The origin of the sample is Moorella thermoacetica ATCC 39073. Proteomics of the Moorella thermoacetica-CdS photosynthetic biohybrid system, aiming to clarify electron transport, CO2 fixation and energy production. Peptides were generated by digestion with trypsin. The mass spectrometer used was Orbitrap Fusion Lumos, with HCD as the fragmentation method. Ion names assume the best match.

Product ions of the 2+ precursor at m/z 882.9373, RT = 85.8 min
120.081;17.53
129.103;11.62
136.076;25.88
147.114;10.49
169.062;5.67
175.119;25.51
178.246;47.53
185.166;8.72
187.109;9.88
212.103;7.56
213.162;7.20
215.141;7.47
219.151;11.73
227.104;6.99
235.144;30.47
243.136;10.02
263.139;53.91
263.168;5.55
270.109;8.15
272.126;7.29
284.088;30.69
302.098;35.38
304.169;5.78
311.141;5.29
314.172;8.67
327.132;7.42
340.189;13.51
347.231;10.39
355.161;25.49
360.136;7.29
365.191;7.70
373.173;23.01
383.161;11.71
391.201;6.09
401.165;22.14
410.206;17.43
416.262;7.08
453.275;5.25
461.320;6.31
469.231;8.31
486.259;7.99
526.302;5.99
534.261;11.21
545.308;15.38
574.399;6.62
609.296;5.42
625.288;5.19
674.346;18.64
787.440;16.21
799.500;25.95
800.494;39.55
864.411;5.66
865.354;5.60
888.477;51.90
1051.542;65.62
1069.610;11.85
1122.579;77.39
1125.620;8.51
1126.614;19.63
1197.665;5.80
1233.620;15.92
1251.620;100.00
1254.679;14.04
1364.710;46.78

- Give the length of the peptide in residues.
  15 residues long.

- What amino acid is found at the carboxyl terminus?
  R, that is, arginine.

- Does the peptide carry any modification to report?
  No.

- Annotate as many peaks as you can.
  * 175.119 = y(1)
* 416.262 = y(3)
* 545.308 = y(4)
* 674.346 = y(5)
* 888.477 = y(7)
* 1051.542 = y(8)
* 1122.579 = y(9)
* 1251.620 = y(10)
* 1364.710 = y(11)
* 302.098 = b(3)
* 401.165 = b(4)
* 1233.620 = y(10)-H2O
* 169.062 = b(2)-H2O
* 284.088 = b(3)-H2O
* 625.288 = b(6)-H2O
* 373.173 = a(4)
* 185.166 = internal VI-CO
* 213.162 = internal VI
* 215.141 = internal TI
* 243.136 = internal IE
* 272.126 = internal GDV
* 314.172 = internal IEA
* 136.076 = Imm-Y

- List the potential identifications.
  EGDVIEAYTIEEIQR
Conf.: 99%
Lower-ranked matches: none found